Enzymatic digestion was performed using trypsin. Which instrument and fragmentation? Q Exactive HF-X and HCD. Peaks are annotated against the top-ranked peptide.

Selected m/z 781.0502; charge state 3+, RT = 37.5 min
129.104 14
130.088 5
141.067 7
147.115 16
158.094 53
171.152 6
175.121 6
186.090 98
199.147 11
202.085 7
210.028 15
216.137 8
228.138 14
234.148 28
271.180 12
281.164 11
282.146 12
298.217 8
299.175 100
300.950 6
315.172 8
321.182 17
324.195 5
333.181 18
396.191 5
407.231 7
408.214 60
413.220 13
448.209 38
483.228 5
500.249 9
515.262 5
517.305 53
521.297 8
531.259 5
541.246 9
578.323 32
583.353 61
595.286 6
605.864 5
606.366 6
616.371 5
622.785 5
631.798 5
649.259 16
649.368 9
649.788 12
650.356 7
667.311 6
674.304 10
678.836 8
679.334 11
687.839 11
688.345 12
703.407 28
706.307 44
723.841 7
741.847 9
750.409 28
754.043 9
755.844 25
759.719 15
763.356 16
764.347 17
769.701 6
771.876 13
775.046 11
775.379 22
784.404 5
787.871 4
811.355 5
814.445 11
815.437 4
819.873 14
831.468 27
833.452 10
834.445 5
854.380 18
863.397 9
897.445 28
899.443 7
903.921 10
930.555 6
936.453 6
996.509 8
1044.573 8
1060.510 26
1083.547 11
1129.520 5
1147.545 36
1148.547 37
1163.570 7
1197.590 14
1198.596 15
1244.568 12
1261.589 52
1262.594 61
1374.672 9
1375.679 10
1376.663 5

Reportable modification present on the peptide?
Yes. Modification list: cyclisation to pyroglutamate on the N-terminus and oxidation on M4.

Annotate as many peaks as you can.
517.305: y5; 706.307: b12++; 234.148: y2; 703.407: y7; 831.468: y8; 755.844: b13++; 775.379: parent-NH3+++; 854.380: b15-H2O++; 147.115: y1; 759.719: parent-CH4SO+++; 129.104: y1-H2O; 819.873: b14++; 688.345: y13++; 679.334: y13-H2O++; 814.445: y8-NH3; 775.046: parent-H2O+++; 903.921: b16-H2O++; 1375.679: y13; 863.397: b15++; 541.246: b9++; 216.137: y2-H2O; 315.172: VQS internal; 1044.573: y10; 407.231: y8-H2O++; 324.195: b3; 130.088: y1-NH3; 616.371: y6; 811.355: b14-NH3++

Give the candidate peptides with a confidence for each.
* (-17.03)-QVIM(+15.99)SHRDDTDNVQSVPSVSK - 0.98
Looks chimeric with: NALNSYM(+15.99)TAGISSSK (2+, m/z 780.38): 186.090: b2; 299.175: b3; 321.182: y3; 408.214: y4; 413.220: b4; 500.249: b5; 521.297: y5; 578.323: y6; 750.409: y8; 897.445: y9; 1060.510: y10; 1147.545: y11; 1261.589: y12; 1374.672: y13